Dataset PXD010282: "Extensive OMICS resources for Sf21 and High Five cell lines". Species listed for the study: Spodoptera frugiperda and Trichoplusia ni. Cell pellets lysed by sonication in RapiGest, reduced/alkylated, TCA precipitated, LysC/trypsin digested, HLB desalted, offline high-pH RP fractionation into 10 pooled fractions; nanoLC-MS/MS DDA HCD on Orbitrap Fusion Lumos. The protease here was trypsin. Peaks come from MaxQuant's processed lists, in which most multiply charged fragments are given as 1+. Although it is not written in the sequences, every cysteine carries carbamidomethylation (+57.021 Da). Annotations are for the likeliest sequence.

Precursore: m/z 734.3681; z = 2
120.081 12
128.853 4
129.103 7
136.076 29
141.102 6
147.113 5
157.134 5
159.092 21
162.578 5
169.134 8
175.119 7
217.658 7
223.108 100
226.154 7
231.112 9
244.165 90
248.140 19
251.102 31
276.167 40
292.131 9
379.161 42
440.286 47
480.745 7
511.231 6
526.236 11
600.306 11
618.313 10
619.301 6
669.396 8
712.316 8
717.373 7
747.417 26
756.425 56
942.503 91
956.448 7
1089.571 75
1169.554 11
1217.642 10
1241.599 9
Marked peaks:
F immonium 120.081
y1-H2O 129.103
Y immonium 136.076
y1 147.113
W immonium 159.092
a2 223.108
y2-H2O 226.154
y2 244.165
b2 251.102
YQ internal 292.131
b3 379.161
y4 440.286
y6 669.396
b5 712.316
y7 756.425
y8 942.503
y9 1089.571
y10 1217.642
Top candidate: SYQFWSTQPVPK (0.99)
PTMs: none | Precursor mass error: +1.5 ppm | Explained intensity: 75% | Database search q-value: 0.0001 | Protein: Glycylpeptide N-tetradecanoyltransferase (LOC118279516, A0A2H1WVX7) | Position in protein: 89-100